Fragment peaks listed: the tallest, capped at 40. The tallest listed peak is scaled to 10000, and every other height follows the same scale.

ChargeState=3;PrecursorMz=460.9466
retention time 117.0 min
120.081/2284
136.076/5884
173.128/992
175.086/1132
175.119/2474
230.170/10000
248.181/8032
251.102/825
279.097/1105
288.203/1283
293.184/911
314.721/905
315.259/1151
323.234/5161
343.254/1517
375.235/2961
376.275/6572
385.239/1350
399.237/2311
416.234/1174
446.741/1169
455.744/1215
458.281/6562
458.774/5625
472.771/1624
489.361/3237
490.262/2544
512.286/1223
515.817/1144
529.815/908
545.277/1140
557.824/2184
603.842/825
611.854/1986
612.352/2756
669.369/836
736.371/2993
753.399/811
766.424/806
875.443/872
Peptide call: [TMT6plex]-LDYDRLK[TMT6plex] [moderate, 70%]; alternatively [TMT6plex]-IDYDRIK[TMT6plex] [very weak, 25%]
The sequence fits with Ile and with Leu.
Neutral mass: 1379.818 Da
Peak labels for the first candidate: 230.170 -> intact tag, 376.275 -> y1, 458.281 -> b2, 136.076 -> Imm-Y, 323.234 -> y3++, 489.361 -> y2, 736.371 -> b4, 343.254 -> b1, 446.741 -> b5++, 315.259 -> a1, 314.721 -> y3-NH3++, 875.443 -> b5-NH3

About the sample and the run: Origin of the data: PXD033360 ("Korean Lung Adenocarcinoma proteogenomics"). Sample organism: Homo sapiens. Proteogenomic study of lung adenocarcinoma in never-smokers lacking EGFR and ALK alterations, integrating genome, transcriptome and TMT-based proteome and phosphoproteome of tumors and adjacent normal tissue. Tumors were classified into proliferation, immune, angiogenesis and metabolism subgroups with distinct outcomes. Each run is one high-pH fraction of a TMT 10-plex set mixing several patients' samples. Proteolysis: trypsin. Precursors were fragmented using HCD; instrument: Q Exactive.